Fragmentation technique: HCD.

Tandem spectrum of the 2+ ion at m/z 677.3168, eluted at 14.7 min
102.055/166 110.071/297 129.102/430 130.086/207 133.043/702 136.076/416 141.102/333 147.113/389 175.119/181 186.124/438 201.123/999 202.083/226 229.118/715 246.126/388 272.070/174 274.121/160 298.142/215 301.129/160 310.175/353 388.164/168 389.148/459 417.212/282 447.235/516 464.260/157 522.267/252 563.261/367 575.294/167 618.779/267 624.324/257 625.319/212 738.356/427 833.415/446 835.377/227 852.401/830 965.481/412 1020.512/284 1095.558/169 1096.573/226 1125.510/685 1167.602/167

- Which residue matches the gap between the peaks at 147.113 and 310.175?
  The match is tyrosine (Y): gap 163.062, residue mass 163.063.

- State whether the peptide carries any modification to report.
  Yes, it is modified: carbamidomethylation on C3.

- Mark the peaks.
  147.113 -> y1, 310.175 -> y2, 447.235 -> y3, 575.294 -> y4, 738.356 -> y5, 852.401 -> y6, 965.481 -> y7, 1125.510 -> y8, 563.261 -> y8++, 229.118 -> b2, 389.148 -> b3, 129.102 -> y1-H2O, 130.086 -> y1-NH3, 835.377 -> y6-NH3, 618.779 -> y9-H2O++, 201.123 -> a2, 246.126 -> internal-C(+57.02)L-CO, 274.121 -> internal-C(+57.02)L, 301.129 -> internal-HY, 388.164 -> internal-C(+57.02)LN, 102.055 -> imm E, 110.071 -> imm H, 133.043 -> imm C(cam), 136.076 -> imm Y

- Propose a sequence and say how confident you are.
  * VEC(+57.02)LNYQHYK, 0.99

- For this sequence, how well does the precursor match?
  Calculated m/z 677.3164 implies an error of +0.5 ppm.

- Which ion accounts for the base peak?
  m/z 201.123 corresponds to a2, i.e. the first 2 residues (VE), charge 1+, minus CO.

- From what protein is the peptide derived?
  Heterogeneous nuclear ribonucleoprotein K (HNRNPK, P61978), residues 130 to 139.